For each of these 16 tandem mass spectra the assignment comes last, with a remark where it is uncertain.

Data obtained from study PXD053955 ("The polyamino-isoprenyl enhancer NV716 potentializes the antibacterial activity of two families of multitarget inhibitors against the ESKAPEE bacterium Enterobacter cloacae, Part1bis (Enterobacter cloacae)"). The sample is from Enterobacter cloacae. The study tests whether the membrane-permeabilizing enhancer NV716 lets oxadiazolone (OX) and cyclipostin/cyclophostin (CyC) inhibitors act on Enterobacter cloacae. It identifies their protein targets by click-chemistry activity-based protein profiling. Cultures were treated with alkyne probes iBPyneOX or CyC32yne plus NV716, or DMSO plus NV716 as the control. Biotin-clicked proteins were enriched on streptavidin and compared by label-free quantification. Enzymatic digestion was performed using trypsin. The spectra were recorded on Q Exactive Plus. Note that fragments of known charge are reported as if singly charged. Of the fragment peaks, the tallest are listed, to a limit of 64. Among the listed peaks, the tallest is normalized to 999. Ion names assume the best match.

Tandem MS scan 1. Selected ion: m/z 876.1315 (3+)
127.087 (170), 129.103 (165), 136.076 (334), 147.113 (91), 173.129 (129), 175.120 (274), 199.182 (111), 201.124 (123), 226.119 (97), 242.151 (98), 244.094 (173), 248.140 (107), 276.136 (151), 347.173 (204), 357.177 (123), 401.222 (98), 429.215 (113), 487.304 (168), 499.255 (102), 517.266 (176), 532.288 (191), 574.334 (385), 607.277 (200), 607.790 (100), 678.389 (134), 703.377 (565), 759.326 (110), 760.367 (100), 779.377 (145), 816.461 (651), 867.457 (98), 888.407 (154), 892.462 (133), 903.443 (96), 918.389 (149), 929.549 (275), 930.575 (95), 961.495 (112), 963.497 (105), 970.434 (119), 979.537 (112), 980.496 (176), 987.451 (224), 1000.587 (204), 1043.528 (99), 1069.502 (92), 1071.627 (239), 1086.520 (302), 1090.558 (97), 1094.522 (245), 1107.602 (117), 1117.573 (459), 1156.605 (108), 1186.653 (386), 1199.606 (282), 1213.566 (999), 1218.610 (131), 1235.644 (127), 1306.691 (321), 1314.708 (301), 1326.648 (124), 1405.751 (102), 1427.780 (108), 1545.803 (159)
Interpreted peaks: 175.120 [y1] | 357.177 [internal-LQD] | 487.304 [y5] | 574.334 [y6] | 703.377 [y7] | 759.326 [b7] | 816.461 [y8] | 929.549 [y9] | 970.434 [b9-NH3] | 987.451 [b9] | 1000.587 [y10] | 1069.502 [b10-NH3] | 1071.627 [y11] | 1086.520 [b10] | 1090.558 [b21-NH3++] | 1186.653 [y12] | 1199.606 [b11] | 1314.708 [y13] | 1427.780 [y14]
Call: SC[Carbamidomethyl]AHFGVK[Carbamyl]GVLLQDAALLESGAAIR (high, 90%)
Modified residues: carbamidomethylation on C2 and carbamylation on K8
Chemical formula: C114H188N34O35S
Precursor mass error: +1.1 ppm
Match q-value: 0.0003

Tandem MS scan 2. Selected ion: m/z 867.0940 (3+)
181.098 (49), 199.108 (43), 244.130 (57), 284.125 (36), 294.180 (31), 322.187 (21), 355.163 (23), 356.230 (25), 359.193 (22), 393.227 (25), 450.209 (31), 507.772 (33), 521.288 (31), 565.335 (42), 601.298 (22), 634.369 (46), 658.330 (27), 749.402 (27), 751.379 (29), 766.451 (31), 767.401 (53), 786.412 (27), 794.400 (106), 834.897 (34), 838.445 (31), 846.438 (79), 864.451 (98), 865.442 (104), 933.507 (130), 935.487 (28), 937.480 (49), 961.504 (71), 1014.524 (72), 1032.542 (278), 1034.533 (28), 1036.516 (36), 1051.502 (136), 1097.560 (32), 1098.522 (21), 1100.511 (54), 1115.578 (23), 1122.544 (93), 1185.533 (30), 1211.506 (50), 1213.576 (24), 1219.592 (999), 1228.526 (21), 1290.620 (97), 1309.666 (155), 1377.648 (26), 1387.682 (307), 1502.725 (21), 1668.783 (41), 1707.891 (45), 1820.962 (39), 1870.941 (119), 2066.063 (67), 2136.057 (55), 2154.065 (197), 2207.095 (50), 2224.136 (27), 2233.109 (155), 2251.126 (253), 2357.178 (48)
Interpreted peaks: 181.098 [internal-TP-H2O] | 199.108 [internal-TP] | 244.130 [b3] | 284.125 [internal-DPA] | 294.180 [internal-PPV] | 322.187 [y2] | 355.163 [internal-APAD] | 393.227 [y3] | 521.288 [y4] | 565.335 [internal-PPVSAL] | 601.298 [y11-H2O++] | 634.369 [y5] | 794.400 [y6] | 865.442 [y7] | 1051.502 [y9] | 1097.560 [b11] | 1122.544 [y10] | 1219.592 [y11] | 1290.620 [y12] | 1309.666 [b13] | 1387.682 [y13] | 1502.725 [y14]
Call: AATPPVSALTM[Carbamidomethyl]DPAPADAAC[Carbamidomethyl]LQAFR (low, 50%); [Carbamidomethyl]-AATPPVSALTMDPAPADAAC[Carbamidomethyl]LQAFR (very low, 10%); something unlisted (low, 40%)
Localization is not certain.

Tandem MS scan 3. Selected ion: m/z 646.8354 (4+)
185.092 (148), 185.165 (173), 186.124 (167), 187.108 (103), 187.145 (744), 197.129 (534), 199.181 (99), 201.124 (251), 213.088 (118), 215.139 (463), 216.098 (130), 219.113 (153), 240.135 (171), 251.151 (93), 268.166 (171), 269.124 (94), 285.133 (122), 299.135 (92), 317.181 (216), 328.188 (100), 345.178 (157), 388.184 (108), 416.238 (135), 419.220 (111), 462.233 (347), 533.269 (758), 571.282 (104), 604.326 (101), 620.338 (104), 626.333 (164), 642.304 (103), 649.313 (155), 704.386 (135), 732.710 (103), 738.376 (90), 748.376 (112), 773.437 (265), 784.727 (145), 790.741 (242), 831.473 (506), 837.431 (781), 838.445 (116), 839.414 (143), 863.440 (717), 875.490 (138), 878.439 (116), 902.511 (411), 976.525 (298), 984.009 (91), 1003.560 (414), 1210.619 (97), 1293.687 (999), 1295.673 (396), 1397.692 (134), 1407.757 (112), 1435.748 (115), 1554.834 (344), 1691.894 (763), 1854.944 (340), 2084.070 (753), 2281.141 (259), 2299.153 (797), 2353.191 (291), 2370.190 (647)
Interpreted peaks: 187.145 [a2] | 197.129 [b2-H2O] | 201.124 [internal-LS] | 215.139 [b2] | 216.098 [internal-SQ] | 268.166 [b3-H2O] | 388.184 [y3-NH3] | 416.238 [y7++] | 462.233 [y4] | 533.269 [y5] | 604.326 [y11++] | 704.386 [y13++] | 790.741 [y21+++] | 831.473 [y7] | 902.511 [y8] | 1003.560 [y9] | 1407.757 [y13] | 1554.834 [y14] | 1691.894 [y15] | 1854.944 [y16] | 2084.070 [y18] | 2281.141 [b21] | 2299.153 [y20] | 2353.191 [y21-NH3] | 2370.190 [y21]
Call: LTASQTQYHFLSGFTAK[Carbamidomethyl]LAGTER (moderate, 75%); something unlisted (very low, 25%)

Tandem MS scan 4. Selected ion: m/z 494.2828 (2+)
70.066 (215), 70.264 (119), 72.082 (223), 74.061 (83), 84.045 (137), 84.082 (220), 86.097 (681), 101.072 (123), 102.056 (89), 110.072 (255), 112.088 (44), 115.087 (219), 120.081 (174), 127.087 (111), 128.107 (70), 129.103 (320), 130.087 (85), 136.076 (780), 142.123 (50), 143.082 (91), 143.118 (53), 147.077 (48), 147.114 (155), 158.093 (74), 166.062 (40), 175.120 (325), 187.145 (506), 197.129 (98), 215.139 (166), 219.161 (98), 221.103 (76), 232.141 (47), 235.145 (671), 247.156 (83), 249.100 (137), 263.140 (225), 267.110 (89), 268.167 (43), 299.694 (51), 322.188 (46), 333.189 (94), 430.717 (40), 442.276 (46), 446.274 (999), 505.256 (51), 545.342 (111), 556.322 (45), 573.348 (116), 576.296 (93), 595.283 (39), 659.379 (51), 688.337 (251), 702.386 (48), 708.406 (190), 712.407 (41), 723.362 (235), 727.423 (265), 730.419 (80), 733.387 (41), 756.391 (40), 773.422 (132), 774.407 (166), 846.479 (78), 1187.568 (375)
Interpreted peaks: 72.082 [V immonium] | 74.061 [T immonium] | 84.045 [E-H2O immonium] | 86.097 [L/I immonium] | 102.056 [E immonium] | 112.088 [R-NH3 immonium] | 158.093 [y1-NH3] | 175.120 [y1] | 187.145 [a2] | 197.129 [b2-H2O] | 215.139 [b2] | 268.167 [b3-H2O] | 556.322 [y5-NH3] | 573.348 [y5] | 702.386 [y6] | 773.422 [y7]
Call: LTAEGVK[Carbamyl]AR (moderate, 75%); something unlisted (very low, 25%)

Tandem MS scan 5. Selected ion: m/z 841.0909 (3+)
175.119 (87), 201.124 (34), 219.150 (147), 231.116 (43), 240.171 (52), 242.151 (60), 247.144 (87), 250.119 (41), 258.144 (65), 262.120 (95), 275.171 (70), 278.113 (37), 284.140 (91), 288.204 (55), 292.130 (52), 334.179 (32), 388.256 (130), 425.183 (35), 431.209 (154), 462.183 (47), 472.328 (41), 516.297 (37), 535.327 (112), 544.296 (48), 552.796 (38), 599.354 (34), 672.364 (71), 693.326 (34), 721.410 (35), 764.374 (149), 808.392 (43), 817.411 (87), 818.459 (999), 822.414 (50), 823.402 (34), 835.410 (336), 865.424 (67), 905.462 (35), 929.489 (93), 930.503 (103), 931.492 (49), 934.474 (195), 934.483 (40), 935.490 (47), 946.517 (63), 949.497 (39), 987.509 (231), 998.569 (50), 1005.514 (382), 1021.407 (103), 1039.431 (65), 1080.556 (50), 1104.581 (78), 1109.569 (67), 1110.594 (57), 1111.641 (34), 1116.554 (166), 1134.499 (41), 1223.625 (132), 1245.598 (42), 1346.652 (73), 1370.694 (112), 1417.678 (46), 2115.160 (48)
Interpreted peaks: 175.119 [y1] | 242.151 [internal-AAV] | 288.204 [y2] | 472.328 [y4] | 552.796 [b12++] | 693.326 [b7] | 764.374 [b8] | 817.411 [y7] | 835.410 [b9] | 930.503 [y8] | 934.474 [b10] | 987.509 [y9] | 1005.514 [b11] | 1104.581 [b12] | 1116.554 [y10] | 1245.598 [y11] | 1346.652 [y12] | 1417.678 [y13]
Call: HNALN[Deamidated]AAAAVAVATEEGIDDDAILR (low, 50%); HN[Deamidated]ALNAAAAVAVATEEGIDDDAILR (low, 45%)
Localization is not certain.
Taxon: Enterobacter cloacae

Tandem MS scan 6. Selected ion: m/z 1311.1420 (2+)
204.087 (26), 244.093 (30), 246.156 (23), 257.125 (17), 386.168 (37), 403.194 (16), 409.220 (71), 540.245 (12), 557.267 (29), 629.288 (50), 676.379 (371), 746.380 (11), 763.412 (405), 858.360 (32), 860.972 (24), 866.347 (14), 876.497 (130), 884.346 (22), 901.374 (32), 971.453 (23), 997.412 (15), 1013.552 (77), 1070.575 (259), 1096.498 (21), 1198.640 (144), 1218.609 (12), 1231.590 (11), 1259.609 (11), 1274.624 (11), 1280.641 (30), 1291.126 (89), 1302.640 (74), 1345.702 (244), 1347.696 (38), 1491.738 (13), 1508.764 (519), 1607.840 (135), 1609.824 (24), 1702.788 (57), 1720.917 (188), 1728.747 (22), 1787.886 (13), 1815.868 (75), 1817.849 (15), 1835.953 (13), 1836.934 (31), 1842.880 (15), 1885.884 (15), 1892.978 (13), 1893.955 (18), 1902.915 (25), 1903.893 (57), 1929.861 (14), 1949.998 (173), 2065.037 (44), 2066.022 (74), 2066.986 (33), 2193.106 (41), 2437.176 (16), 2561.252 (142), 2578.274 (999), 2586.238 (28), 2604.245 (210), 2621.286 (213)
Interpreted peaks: 244.093 [internal-NE] | 246.156 [y2] | 257.125 [b3] | 386.168 [b4] | 409.220 [y3] | 540.245 [b5-NH3] | 557.267 [b5] | 676.379 [y6] | 746.380 [y7-NH3] | 763.412 [y7] | 860.972 [y15++] | 876.497 [y8] | 884.346 [b9-NH3] | 901.374 [b9] | 997.412 [b10-NH3] | 1013.552 [y9] | 1070.575 [y10] | 1096.498 [b11-NH3] | 1198.640 [y11] | 1231.590 [y22-NH3++] | 1302.640 [parent-NH3++] | 1345.702 [y12] | 1491.738 [y13-NH3] | 1508.764 [y13] | 1607.840 [y14] | 1720.917 [y15] | 1728.747 [b16-NH3] | 1835.953 [y16] | 1892.978 [y17] | 1949.998 [y18] | 2065.037 [y19] | 2621.286 [parent]
Call: AANEK[Carbamyl]DGGDLVYFQGHISPGIYAR (high, 90%)
Modified residues: carbamylation on K5
Chemical formula: C116H173N33O37
Precursor mass error: +0.9 ppm
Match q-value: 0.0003

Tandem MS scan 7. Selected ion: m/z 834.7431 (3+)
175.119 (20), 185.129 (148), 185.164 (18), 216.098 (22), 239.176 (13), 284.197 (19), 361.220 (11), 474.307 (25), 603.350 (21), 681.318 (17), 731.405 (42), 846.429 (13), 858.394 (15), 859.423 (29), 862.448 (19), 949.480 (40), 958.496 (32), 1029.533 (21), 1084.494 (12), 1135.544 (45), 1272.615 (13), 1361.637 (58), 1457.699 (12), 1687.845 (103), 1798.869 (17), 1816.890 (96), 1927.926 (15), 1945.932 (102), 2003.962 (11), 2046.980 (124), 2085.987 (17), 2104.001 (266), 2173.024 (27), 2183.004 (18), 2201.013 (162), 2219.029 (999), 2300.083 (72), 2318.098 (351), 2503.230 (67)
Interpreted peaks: 175.119 [y1] | 185.129 [b2] | 284.197 [b3] | 361.220 [y3] | 474.307 [y4] | 603.350 [y5] | 681.318 [y12++] | 731.405 [y6] | 862.448 [y7] | 949.480 [y8] | 1135.544 [y10] | 1361.637 [y12] | 1457.699 [y13-NH3] | 1687.845 [y15] | 1798.869 [y16-H2O] | 1816.890 [y16] | 1927.926 [y17-H2O] | 1945.932 [y17] | 2046.980 [y18] | 2085.987 [y19-H2O] | 2104.001 [y19] | 2201.013 [y20-H2O] | 2219.029 [y20] | 2300.083 [y21-H2O] | 2318.098 [y21]
Call: ALVN[Deamidated]GTEEGRIPEGESMQELSVR (very high, 98%)
Modified residues: deamidation on N4
Chemical formula: C103H172N30O40S
Precursor mass error: +0.3 ppm
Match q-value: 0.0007
Taxon: Enterobacter cloacae

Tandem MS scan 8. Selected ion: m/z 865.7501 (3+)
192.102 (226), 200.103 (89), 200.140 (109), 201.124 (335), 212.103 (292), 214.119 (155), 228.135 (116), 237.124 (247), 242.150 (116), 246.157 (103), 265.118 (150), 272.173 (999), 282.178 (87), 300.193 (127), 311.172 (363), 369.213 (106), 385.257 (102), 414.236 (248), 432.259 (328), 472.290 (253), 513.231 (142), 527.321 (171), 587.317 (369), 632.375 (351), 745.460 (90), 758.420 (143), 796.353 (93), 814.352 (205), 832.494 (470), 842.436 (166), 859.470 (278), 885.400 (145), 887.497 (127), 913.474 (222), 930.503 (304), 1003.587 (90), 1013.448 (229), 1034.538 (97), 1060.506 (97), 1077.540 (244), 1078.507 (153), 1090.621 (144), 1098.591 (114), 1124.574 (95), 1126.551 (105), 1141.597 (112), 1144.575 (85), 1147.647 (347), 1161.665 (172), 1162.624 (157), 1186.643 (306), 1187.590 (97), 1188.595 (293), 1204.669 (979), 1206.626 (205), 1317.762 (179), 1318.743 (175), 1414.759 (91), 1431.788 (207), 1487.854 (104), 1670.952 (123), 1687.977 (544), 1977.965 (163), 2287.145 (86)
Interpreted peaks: 228.135 [y4-NH3++] | 237.124 [a2] | 265.118 [b2] | 272.173 [y2] | 311.172 [internal-PNV] | 385.257 [y3] | 472.290 [y4] | 513.231 [internal-PNVSD] | 587.317 [y5] | 758.420 [y6] | 842.436 [y7-NH3] | 859.470 [y7] | 913.474 [y8-NH3] | 930.503 [y8] | 1077.540 [y9] | 1141.597 [y10-CH4SO] | 1187.590 [y10-H2O]
Call: YTPNVSDATEAQIQM[Oxidation]ATK[Carbamyl]DSIPR (low, 40%); something unlisted (low, 60%)

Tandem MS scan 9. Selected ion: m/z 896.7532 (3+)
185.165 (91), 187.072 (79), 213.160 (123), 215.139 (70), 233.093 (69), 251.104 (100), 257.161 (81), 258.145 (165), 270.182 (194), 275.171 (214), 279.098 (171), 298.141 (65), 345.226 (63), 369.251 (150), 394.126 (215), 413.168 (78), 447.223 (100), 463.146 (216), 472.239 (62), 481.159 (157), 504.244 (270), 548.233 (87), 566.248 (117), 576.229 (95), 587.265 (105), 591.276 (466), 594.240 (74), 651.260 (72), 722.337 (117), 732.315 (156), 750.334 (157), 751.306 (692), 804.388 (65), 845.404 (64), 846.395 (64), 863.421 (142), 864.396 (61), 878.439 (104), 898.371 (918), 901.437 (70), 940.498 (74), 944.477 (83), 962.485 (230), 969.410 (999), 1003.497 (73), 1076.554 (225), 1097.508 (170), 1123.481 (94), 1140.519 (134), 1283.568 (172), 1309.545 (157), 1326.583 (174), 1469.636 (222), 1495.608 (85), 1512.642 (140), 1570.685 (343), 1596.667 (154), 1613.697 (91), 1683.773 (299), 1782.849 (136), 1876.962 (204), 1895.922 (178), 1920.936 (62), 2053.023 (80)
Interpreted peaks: 185.165 [internal-VI-CO] | 187.072 [internal-GE] | 213.160 [internal-VI] | 215.139 [internal-LT] | 251.104 [a2] | 257.161 [y2-H2O] | 258.145 [y2-NH3] | 270.182 [internal-IGV] | 275.171 [y2] | 279.098 [b2] | 369.251 [internal-GVIV] | 394.126 [b3] | 447.223 [y4] | 463.146 [b4-H2O] | 481.159 [b4] | 504.244 [y5] | 566.248 [a5] | 576.229 [b5-H2O] | 591.276 [y6] | 594.240 [b5] | 651.260 [b6] | 722.337 [a7] | 732.315 [b7-H2O] | 750.334 [b7] | 751.306 [y7] | 845.404 [b8-H2O] | 863.421 [b8] | 898.371 [y8] | 944.477 [b9-H2O] | 962.485 [b9] | 969.410 [y9] | 1123.481 [y10-NH3] | 1140.519 [y10] | 1309.545 [y12-NH3] | 1326.583 [y12] | 1495.608 [y14-NH3] | 1512.642 [y14] | 1596.667 [y15-NH3] | 1613.697 [y15] | 1920.936 [b18-NH3]
Call: YDDSIGVIVLTGEGEK[Carbamyl]AFC[Carbamidomethyl]SGGDQK (high, 90%)
Modified residues: carbamylation on K16 and carbamidomethylation on C19
Chemical formula: C114H178N30O43S
Precursor mass error: -0.3 ppm
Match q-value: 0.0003
Taxon: Enterobacter cloacae

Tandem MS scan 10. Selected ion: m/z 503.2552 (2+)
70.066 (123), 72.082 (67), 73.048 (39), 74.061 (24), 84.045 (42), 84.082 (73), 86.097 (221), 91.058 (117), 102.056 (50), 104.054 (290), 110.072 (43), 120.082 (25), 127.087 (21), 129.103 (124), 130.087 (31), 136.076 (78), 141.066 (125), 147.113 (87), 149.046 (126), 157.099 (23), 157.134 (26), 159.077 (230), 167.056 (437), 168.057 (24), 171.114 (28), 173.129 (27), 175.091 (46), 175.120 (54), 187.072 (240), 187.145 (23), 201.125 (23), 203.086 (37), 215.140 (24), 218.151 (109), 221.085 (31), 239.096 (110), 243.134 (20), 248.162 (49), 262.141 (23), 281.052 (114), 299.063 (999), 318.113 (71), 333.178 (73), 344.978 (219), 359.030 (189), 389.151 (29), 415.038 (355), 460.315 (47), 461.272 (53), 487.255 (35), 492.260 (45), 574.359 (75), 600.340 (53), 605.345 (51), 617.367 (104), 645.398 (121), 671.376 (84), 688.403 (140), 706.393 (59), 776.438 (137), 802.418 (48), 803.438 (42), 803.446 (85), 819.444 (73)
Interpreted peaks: 84.045 [E-H2O immonium] | 84.082 [K-NH3 immonium] | 86.097 [L/I immonium] | 102.056 [E immonium] | 104.054 [M immonium] | 129.103 [y1-H2O] | 130.087 [y1-NH3] | 147.113 [y1] | 159.077 [a2] | 187.072 [b2] | 201.125 [y2-NH3] | 218.151 [y2] | 318.113 [b3] | 333.178 [y3] | 389.151 [b4] | 487.255 [y4-NH3] | 600.340 [y5-NH3] | 617.367 [y5] | 671.376 [y6-NH3] | 688.403 [y6] | 802.418 [y7-NH3] | 819.444 [y7]
Call: GEMALK[Carbamyl]DAK (high, 85%); something unlisted (very low, 15%)
Modified residues: carbamylation on K6
Chemical formula: C41H72N12O15S
Precursor mass error: -0.2 ppm
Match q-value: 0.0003

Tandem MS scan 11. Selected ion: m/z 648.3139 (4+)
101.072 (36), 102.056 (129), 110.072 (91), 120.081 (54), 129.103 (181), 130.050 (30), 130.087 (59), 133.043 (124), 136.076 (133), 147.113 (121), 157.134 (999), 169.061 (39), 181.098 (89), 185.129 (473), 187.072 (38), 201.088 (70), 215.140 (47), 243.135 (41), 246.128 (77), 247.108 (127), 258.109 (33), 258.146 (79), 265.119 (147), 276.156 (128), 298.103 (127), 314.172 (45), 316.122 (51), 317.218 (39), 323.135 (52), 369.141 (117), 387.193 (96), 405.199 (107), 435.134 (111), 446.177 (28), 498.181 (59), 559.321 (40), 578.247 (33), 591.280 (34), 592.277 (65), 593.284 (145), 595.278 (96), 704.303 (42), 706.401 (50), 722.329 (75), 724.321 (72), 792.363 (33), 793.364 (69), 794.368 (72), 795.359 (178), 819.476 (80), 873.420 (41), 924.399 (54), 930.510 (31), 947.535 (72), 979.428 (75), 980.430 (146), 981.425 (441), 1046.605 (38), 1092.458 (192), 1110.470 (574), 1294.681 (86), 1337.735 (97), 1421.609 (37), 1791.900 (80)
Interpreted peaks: 101.072 [Q immonium] | 102.056 [E immonium] | 110.072 [H immonium] | 120.081 [F immonium] | 129.103 [y1-H2O] | 130.087 [y1-NH3] | 133.043 [C(cam) immonium] | 136.076 [Y immonium] | 147.113 [y1] | 187.072 [b1] | 317.218 [y3] | 559.321 [y5] | 704.303 [b11++] | 819.476 [y7] | 930.510 [y8-NH3] | 947.535 [y8] | 1046.605 [y9] | 1337.735 [y12]
Call: [Carbamidomethyl]-EYC[Carbamidomethyl]IKPMNC[Carbamidomethyl]PGHVQIFNQGLK (very low, 15%); EYC[Carbamidomethyl]IKPM[Carbamidomethyl]NC[Carbamidomethyl]PGHVQIFNQGLK (very low, 10%); EYC[Carbamidomethyl]IK[Carbamidomethyl]PMNC[Carbamidomethyl]PGHVQIFNQGLK (very low, 10%); something unlisted (moderate, 65%)
Localization is not certain.

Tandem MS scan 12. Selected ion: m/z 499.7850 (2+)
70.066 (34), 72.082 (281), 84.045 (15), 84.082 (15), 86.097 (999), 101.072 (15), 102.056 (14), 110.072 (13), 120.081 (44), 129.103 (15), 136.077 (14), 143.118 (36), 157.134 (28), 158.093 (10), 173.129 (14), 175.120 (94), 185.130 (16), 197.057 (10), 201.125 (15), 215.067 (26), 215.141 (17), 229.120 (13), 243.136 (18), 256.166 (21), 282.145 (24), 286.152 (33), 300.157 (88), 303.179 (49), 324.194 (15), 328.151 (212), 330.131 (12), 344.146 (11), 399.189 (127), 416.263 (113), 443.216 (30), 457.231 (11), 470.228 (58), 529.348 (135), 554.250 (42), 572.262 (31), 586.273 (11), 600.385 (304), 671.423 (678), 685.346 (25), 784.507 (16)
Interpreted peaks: 84.045 [Q-NH3 immonium] | 86.097 [L/I immonium] | 101.072 [Q immonium] | 157.134 [internal-AI-CO] | 158.093 [y1-NH3] | 175.120 [y1] | 185.130 [internal-AI] | 197.057 [b2-H2O] | 215.067 [b2] | 256.166 [internal-AIA] | 286.152 [y2-NH3] | 300.157 [a3] | 303.179 [y2] | 328.151 [b3] | 399.189 [b4] | 416.263 [y3] | 470.228 [b5] | 529.348 [y4] | 600.385 [y5] | 671.423 [y6] | 784.507 [y7]
Call: [Formyl]-DAIAALIQR (high, 90%)
Modified residues: formylation on the N-terminus
Chemical formula: C43H75N13O14
Precursor mass error: -0.2 ppm
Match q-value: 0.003

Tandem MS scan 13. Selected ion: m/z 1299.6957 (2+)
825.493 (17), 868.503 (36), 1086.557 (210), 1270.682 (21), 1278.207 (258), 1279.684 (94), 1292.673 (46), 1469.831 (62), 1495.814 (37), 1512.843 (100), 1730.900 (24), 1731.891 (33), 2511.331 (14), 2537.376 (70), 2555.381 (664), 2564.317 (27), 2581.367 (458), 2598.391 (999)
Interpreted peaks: 868.503 [b7] | 1086.557 [y11] | 1495.814 [b13-NH3] | 1512.843 [b13] | 1730.900 [y17] | 1731.891 [y17 M+1] | 2598.391 [parent]
Call: RVVINK[Carbamyl]DTTTIIDGVGEEAAIQGR (very low, 25%); [Carbamyl]-RVVINKDTTTIIDGVGEEAAIQGR (very low, 10%); something unlisted (moderate, 65%)
Localization is not certain.

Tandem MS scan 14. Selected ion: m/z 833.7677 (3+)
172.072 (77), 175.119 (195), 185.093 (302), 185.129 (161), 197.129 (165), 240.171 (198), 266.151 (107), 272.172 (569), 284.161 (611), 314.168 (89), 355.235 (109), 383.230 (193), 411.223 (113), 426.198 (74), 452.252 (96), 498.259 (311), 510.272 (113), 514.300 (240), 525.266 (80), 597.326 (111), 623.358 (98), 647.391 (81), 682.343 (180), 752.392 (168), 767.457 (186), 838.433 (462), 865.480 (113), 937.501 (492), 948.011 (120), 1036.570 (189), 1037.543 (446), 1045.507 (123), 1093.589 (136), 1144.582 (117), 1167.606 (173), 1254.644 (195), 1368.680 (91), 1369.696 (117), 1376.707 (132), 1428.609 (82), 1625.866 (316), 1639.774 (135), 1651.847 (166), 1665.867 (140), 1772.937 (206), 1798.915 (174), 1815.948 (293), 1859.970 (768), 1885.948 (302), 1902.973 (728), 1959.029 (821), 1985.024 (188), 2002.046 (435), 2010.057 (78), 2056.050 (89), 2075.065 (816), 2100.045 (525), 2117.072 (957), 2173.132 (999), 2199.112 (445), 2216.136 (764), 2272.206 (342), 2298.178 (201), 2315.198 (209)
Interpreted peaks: 175.119 [y1] | 185.093 [b2] | 197.129 [internal-PV] | 266.151 [b3-H2O] | 272.172 [y2] | 284.161 [b3] | 355.235 [a4] | 383.230 [b4] | 411.223 [internal-PVVD] | 498.259 [b5] | 597.326 [b6] | 767.457 [y6] | 1651.847 [y13-NH3] | 1798.915 [y14-NH3] | 1815.948 [y14] | 1885.948 [y15-NH3] | 1902.973 [y15] | 1985.024 [b17-NH3] | 2002.046 [b17] | 2100.045 [y17-NH3] | 2117.072 [y17] | 2199.112 [y18-NH3] | 2216.136 [y18] | 2298.178 [y19-NH3] | 2315.198 [y19]
Call: SPVVDVSFPEIEK[Carbamyl]FDRLPEPR (very low, 30%); something unlisted (moderate, 70%)

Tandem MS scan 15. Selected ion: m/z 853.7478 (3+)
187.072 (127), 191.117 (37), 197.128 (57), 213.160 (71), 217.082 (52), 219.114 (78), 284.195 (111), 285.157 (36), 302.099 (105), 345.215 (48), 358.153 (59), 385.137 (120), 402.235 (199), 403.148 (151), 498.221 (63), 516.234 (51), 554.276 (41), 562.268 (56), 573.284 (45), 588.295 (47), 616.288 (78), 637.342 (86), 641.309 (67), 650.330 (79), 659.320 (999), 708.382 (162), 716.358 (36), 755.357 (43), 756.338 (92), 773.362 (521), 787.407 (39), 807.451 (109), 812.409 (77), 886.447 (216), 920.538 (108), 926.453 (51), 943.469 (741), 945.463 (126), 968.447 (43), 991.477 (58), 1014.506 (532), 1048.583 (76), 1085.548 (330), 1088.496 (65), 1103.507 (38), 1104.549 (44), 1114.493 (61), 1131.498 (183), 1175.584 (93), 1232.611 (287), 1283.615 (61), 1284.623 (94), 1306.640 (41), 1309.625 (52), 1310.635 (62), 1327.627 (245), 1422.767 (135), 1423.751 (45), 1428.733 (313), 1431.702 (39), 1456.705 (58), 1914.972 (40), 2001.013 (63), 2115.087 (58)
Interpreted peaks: 187.072 [b2] | 191.117 [internal-FA-CO] | 197.128 [internal-PV] | 217.082 [internal-DT] | 219.114 [internal-FA] | 285.157 [internal-GLN] | 302.099 [b3] | 345.215 [y3] | 358.153 [internal-GHY] | 385.137 [b4-H2O] | 402.235 [y4] | 403.148 [b4] | 498.221 [b5-H2O] | 516.234 [b5] | 562.268 [y5] | 641.309 [y6-H2O] | 659.320 [y6] | 755.357 [y7-H2O] | 773.362 [y7] | 886.447 [y8] | 943.469 [y9] | 968.447 [b9] | 1014.506 [y10] | 1085.548 [y11] | 1232.611 [y12] | 1309.625 [b12-H2O] | 1310.635 [b12-H2O M+1] | 1327.627 [b12] | 1428.733 [y14]
Call: DADTLSK[Carbamyl]GHYPVFAAGLNPC[Carbamidomethyl]GPTK (high, 90%)
Modified residues: carbamylation on K7 and carbamidomethylation on C20
Chemical formula: C112H171N31O36S
Precursor mass error: -0.3 ppm
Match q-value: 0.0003
Taxon: Enterobacter cloacae

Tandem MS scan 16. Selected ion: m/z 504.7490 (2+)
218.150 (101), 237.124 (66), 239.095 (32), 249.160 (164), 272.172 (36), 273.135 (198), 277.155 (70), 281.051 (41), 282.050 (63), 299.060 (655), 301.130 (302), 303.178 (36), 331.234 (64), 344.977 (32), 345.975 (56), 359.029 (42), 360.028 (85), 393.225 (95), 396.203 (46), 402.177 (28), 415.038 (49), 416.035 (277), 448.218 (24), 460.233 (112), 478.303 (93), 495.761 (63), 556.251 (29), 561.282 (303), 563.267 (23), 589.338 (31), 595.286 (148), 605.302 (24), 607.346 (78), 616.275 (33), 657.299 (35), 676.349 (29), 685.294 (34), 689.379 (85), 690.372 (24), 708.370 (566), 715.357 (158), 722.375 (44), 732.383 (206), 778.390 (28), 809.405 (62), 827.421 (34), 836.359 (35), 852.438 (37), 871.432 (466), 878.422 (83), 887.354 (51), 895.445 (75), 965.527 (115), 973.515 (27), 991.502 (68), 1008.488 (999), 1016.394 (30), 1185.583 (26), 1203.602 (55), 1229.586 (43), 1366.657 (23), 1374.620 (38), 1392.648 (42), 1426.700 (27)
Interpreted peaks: 273.135 [a2] | 301.130 [b2] | 393.225 [y3] | 396.203 [b3-H2O] | 595.286 [y5] | 616.275 [b5] | 708.370 [y6] | 871.432 [y7] | 1008.488 [parent]
Call: HYISDAFR (high, 95%)
Modified residues: none
Chemical formula: C46H65N13O13
Precursor mass error: +1.0 ppm
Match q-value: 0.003
Taxon: Enterobacter cloacae